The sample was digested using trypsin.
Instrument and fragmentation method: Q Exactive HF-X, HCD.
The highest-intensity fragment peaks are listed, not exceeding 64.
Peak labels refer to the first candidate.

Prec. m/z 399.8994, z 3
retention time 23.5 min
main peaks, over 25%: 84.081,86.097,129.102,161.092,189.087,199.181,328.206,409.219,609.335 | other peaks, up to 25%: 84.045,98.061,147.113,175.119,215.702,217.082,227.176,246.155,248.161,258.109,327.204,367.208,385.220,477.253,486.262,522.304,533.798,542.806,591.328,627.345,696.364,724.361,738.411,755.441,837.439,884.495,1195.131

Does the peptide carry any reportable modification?
No modifications to list.

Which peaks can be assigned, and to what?
147.11 -> y1, 248.16 -> y2, 385.22 -> y3, 627.35 -> y5, 755.44 -> y6, 486.26 -> y8^2, 542.81 -> y9^2, 227.18 -> b2, 129.10 -> y1-H2O, 367.21 -> y3-H2O, 609.34 -> y5-H2O, 738.41 -> y6-NH3, 477.25 -> y8-H2O^2, 533.80 -> y9-H2O^2, 199.18 -> a2, 189.09 -> int SE-CO, 217.08 -> int SE, 84.05 -> imm E-H2O, 84.08 -> imm K-NH3, 86.10 -> imm L/I

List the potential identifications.
1. LLSEKEIHTK | high, 99%